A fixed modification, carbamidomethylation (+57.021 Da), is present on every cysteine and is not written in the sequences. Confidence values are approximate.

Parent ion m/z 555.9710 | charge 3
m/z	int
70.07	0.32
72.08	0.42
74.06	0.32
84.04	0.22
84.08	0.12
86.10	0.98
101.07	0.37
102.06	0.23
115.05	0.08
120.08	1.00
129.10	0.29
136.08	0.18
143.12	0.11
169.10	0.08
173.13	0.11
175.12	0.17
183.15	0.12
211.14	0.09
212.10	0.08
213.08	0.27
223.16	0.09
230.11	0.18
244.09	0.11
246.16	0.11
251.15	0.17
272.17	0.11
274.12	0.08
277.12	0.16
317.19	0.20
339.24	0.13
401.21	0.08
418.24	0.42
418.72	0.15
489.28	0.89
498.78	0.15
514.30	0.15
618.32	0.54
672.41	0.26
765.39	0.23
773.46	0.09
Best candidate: KPIYGLTQFEATAAR
Certainty: firm
Explained intensity: 76%
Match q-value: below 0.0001
Protein: Aminopeptidase 2 (CNAG_04009, J9VLP9)
Order not fixed by the main ion series: K1-I3, Y4-L6
Peak annotations: 70.07 -> imm(P), 74.06 -> imm(T), 84.04 -> imm(E-H2O), 84.08 -> imm(K-NH3), 86.10 -> imm(L/I), 101.07 -> imm(Q), 102.06 -> imm(E), 120.08 -> imm(F), 136.08 -> imm(Y), 175.12 -> y1, 183.15 -> internal PI-CO, 211.14 -> internal PI, 212.10 -> internal TQ-H2O, 230.11 -> internal TQ, 246.16 -> y2, 277.12 -> internal FE, 317.19 -> y3, 339.24 -> b3, 401.21 -> y4-NH3, 418.24 -> y4, 489.28 -> y5, 618.32 -> y6, 672.41 -> b6, 765.39 -> y7, 773.46 -> b7

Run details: The analysed material came from Cryptococcus neoformans VNI. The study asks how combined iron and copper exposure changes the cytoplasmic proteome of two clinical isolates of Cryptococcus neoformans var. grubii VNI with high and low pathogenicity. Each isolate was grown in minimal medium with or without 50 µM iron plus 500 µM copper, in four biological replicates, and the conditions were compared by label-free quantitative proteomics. Experimental condition: strain: clinical isolate 2807 (VNI); material: cytoplasmic protein extract of yeast cells; medium: minimal medium. Protein digestion was performed with trypsin. Acquisition instrument: Q Exactive HF.